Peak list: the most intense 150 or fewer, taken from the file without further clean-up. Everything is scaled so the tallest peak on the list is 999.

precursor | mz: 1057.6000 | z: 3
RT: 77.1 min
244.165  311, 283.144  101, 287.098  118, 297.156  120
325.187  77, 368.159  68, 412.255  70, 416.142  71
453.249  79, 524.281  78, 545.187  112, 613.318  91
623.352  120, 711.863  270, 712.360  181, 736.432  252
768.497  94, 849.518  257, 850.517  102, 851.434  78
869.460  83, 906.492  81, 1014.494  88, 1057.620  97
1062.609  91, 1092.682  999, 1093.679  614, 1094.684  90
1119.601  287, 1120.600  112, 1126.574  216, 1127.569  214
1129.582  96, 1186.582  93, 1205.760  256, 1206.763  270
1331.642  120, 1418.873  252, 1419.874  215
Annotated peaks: y2 244.165; y7 768.497; y10 1092.682; y11 1205.760; y14 1418.873; b2 287.098; b3 416.142; b4 545.187; b9 1126.574; b13-H2O(2+) 711.863; int(LPN) 325.187; int(IQAV) 412.255; int(PNIQ) 453.249; int(PNIQA) 524.281; int(PNIQAV) 623.352; b13-H2O(2+)+i 712.360; y10+i 1093.679; y10+2i 1094.684; b9+i 1127.569; y11+i 1206.763; y14+i 1419.874
Peptide: (+57.02)-NDEELNKLLGGVTIAQGGVLPNIQAVLLPK (confidence 30%); else ND(+57.02)EELNKLLGGVTIAQGGVLPNIQAVLLPK (confidence 5%)
The peaks do not settle the modification site.

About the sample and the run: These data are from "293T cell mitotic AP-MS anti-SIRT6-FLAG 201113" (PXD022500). The sample comes from Homo sapiens. The protease here was trypsin. The instrument in this experiment was Q Exactive HF; ions were fragmented by HCD.